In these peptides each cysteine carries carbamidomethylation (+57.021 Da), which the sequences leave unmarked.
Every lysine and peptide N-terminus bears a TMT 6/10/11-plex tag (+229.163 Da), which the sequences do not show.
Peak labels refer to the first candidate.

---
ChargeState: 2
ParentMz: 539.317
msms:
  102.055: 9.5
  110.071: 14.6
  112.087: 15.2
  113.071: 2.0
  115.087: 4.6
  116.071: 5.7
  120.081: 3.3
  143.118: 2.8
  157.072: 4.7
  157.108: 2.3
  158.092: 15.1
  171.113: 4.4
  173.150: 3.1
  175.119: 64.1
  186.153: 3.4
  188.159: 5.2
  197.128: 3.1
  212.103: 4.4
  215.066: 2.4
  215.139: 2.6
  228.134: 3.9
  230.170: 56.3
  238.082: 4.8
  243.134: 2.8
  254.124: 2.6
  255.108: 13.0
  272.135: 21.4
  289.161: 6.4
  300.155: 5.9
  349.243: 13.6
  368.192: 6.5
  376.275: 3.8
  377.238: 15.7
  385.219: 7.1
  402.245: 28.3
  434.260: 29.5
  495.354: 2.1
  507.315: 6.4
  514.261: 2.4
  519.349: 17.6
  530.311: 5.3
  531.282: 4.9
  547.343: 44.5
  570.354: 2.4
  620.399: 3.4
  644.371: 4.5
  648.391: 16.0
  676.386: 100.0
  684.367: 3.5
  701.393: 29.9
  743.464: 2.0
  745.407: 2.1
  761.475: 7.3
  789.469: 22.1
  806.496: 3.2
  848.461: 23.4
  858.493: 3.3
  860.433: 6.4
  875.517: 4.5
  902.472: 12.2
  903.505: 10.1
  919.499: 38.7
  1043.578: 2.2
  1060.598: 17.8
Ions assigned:
y1 +R 175.119
y2 +N 289.161
y3 +L 402.245
y4 +E 531.282
y5 +I 644.371
y6 +G 701.393
b1 +F 377.238
b2 +G 434.260
b3 +I 547.343
b4 +E 676.386
b5 +L 789.469
b6 +N 903.505
y1-H2O 157.108
y1-NH3 158.092
y2-NH3 272.135
y3-NH3 385.219
y4-NH3 514.261
y6-NH3 684.367
a1 349.243
a3 519.349
a4 648.391
a5 761.475
a6 875.517
p-H2O++ 530.311
GI-CO internal 143.118
GI internal 171.113
IE-CO internal 215.139
LN internal 228.134
IE internal 243.134
GIE internal 300.155
imm E 102.055
imm R-NH3 112.087
imm F 120.081
cleaved tag 230.170
Interpretation: FGIELNR
Assignment confidence: near certain, 99%
Mods: only the fixed ones; Theoretical neutral mass: 1076.6181 Da; Share of listed intensity explained: 74%; Bond coverage: 6 of 6; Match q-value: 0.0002; Protein match: UDP-N-acetylenolpyruvoylglucosamine reductase (murB, P61431); Measured neutral mass: 1076.619 Da; Stretches of unproven order: none

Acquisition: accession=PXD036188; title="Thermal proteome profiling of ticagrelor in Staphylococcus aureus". Sample origin: Staphylococcus aureus. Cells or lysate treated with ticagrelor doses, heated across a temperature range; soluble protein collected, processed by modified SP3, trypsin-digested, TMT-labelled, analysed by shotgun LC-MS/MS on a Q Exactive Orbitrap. Sample details: tmt mix: ticagrelor doses and temperatures (2D thermal proteome profiling). Enzyme: trypsin. These spectra were measured on Q Exactive.